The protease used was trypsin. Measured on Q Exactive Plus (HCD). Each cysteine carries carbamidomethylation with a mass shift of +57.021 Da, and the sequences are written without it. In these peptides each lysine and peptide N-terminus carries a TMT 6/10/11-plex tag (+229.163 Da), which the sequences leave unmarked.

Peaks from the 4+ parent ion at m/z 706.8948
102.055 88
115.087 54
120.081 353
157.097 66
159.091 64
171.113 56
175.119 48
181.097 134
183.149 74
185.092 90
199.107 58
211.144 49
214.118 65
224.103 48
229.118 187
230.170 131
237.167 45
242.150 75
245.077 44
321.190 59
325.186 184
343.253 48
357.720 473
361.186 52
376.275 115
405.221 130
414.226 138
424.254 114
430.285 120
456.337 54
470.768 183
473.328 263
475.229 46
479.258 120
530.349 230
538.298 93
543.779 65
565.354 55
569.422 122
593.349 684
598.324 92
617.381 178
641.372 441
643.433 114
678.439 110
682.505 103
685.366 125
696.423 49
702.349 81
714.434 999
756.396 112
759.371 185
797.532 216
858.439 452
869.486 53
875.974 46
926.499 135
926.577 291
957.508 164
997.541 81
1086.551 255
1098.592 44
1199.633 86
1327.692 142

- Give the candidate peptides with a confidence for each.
  ELDDGVVEIQPINVNFVPSGPK, high

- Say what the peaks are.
  376.28 is y1 | 473.33 is y2 | 237.17 is y2++ | 530.35 is y3 | 617.38 is y4 | 714.43 is y5 | 357.72 is y5++ | 702.35 is b4 | 759.37 is b5 | 858.44 is b6 | 957.51 is b7 | 1086.55 is b8 | 1199.63 is b9 | 1327.69 is b10 | 696.42 is y5-H2O | 157.10 is GV internal | 183.15 is PI-CO internal | 185.09 is PS internal | 211.14 is PI internal | 214.12 is NV internal | 229.12 is LD internal | 242.15 is IQ internal | 325.19 is PIN internal | 361.19 is VNF internal | 424.25 is PINV internal | 475.23 is NVNF internal | 538.30 is PINVN internal | 685.37 is PINVNF internal | 102.06 is imm(E) | 120.08 is imm(F) | 230.17 is intact tag
Probable second peptide in the scan: LLILDEPTAGLDPQQIR, charge 3, m/z 707.74; its peaks: 175.12 is y1 | 456.34 is b2 | 569.42 is b3 | 641.37 is y5 | 682.51 is b4 | 756.40 is y6 | 797.53 is b5 | 869.49 is y7 | 926.50 is y8 | 926.58 is b6 | 997.54 is y9 | 1098.59 is y10